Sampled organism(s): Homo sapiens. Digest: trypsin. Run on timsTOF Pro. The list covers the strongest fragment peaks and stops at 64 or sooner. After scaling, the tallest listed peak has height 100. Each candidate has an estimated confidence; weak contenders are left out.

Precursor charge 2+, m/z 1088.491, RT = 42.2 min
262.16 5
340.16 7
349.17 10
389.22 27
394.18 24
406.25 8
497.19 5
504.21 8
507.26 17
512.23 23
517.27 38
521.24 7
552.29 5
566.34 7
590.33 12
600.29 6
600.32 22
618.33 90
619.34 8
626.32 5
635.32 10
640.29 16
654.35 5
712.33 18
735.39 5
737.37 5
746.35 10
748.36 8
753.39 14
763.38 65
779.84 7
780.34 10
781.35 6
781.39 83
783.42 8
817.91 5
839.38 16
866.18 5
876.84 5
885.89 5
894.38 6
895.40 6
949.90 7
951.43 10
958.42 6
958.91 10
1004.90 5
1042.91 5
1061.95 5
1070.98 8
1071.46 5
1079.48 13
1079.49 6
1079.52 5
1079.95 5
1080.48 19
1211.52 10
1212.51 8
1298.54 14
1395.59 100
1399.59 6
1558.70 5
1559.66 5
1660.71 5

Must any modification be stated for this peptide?
Yes. The peptide carries the following: propionamide on C17.

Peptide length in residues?
It contains 18 residues.

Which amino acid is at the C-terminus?
R = arginine.

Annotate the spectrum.
349.17 -> y2, 512.23 -> y3, 640.29 -> y4, 839.38 -> y6, 1211.52 -> y10, 1298.54 -> y11, 1395.59 -> y12, 779.84 -> y13++, 894.38 -> y15++, 958.42 -> y16++, 389.22 -> b3, 517.27 -> b4, 618.33 -> b5, 781.39 -> b6, 1079.52 -> b10, 1079.48 -> y8-H2O, 885.89 -> y15-NH3++, 949.90 -> y16-NH3++, 600.32 -> b5-H2O, 763.38 -> b6-H2O, 590.33 -> a5, 753.39 -> a6, 1079.49 -> parent-H2O++, 780.34 -> y13++ M+1

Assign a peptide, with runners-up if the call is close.
1. FIQQTYPSGGEEQAQYC[+71.0371]R, probability 99%

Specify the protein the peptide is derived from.
Programmed cell death 6-interacting protein (PDCD6IP, Q8WUM4), residues 24 to 41.